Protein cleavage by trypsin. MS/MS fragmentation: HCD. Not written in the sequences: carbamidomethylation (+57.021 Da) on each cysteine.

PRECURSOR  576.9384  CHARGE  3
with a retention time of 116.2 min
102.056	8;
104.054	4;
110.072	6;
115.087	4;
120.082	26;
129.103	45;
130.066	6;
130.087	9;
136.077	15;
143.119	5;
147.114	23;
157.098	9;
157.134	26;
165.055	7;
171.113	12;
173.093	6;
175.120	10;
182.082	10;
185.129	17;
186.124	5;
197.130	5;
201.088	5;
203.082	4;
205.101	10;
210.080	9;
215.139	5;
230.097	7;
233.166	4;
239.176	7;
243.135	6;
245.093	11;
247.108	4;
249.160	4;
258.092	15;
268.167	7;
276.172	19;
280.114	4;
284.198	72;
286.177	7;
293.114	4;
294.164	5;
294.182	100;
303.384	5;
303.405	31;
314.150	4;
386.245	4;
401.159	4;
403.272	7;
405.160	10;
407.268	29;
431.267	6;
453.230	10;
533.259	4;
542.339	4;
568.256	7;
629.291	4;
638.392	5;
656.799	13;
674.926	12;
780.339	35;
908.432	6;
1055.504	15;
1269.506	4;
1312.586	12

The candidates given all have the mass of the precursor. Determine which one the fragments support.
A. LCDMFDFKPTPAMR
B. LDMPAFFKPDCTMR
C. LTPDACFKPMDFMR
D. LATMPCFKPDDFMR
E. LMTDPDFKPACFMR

D, sequence LATMPCFKPDDFMR. For the b and y ions, the match counts are 1 for A, 1 for B, 4 for C, 10 for D and 2 for E.

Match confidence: 0.99
Annotation: M immonium 104.054; F immonium 120.082; a2+ 157.134; y1+ 175.120; b2+ 185.129; b3-H2O+ 268.167; b3+ 286.177; internal PCF 405.160; y3+ 453.230; internal PCFK 533.259; y4+ 568.256; y10++ 656.799; y6+ 780.339; y7+ 908.432; y8+ 1055.504; y10+ 1312.586